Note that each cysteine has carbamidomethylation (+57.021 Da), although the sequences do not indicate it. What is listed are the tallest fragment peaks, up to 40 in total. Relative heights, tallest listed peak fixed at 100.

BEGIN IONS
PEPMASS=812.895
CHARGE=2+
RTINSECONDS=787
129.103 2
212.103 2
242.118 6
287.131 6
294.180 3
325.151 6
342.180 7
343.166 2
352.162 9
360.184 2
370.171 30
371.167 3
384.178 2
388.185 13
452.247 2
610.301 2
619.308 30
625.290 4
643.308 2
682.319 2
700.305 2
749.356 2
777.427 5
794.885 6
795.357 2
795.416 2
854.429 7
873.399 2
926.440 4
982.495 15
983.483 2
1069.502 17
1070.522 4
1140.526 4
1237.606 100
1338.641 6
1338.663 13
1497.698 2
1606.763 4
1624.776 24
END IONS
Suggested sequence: GAGTTPASGATATESAFK (prob. 0.90)
Modifications: none
Theoretical neutral mass: 1623.7740 Da
Share of listed intensity explained: 76%
Bond coverage: 7 of 17
Neutral mass: 1623.775 Da
Peak identities: [(294.180, "y2"), (452.247, "y4"), (854.429, "y8"), (982.495, "y10"), (1069.502, "y11"), (1237.606, "y13"), (619.308, "y13^2"), (1338.663, "y14"), (287.131, "b4"), (388.185, "b5"), (643.308, "b8"), (129.103, "y1-18"), (610.301, "y13-18^2"), (370.171, "b5-18"), (625.290, "b8-18"), (682.319, "b9-18"), (1624.776, "parent")]

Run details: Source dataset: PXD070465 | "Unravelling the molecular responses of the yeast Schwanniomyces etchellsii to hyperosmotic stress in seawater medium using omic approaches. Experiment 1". Sample details: organism: Schwanniomyces etchellsii; strain: CECT 11406; material: yeast cells. The proteins were cleaved with trypsin. Mass spectrometer used: TripleTOF 6600+.